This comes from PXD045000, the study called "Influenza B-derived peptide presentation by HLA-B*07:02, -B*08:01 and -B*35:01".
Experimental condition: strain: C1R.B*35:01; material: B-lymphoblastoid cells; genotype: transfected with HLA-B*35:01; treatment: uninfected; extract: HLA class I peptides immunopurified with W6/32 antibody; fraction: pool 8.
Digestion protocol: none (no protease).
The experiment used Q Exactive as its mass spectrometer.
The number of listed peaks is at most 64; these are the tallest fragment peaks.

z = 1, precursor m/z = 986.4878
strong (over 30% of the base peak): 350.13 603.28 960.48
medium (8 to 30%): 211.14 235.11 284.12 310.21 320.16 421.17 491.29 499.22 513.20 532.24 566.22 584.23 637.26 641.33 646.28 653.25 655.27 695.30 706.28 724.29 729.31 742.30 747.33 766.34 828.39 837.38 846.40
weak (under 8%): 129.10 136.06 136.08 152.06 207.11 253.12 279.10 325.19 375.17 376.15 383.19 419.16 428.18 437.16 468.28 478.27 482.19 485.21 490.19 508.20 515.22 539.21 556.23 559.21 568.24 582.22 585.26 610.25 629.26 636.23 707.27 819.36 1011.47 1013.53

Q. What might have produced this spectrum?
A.
* SFDYAASIL (99%)

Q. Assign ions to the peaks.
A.
- 136.08: Y immonium
- 207.11: a2
- 235.11: b2
- 350.13: b3
- 421.17: int(DYAA)
- 485.21: a4
- 513.20: b4
- 556.23: a5
- 566.22: b5-H2O
- 584.23: b5
- 637.26: b6-H2O
- 655.27: b6
- 724.29: b7-H2O
- 742.30: b7
- 837.38: b8-H2O

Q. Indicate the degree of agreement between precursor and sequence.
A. The calculated value is m/z 986.4829, and the resulting error is +4.9 ppm.

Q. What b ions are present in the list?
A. b2, b3, b4, b5, b6 and b7.

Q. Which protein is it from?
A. U3 small nucleolar RNA-associated protein 15 homolog (UTP15, Q8TED0), residues 285 to 293.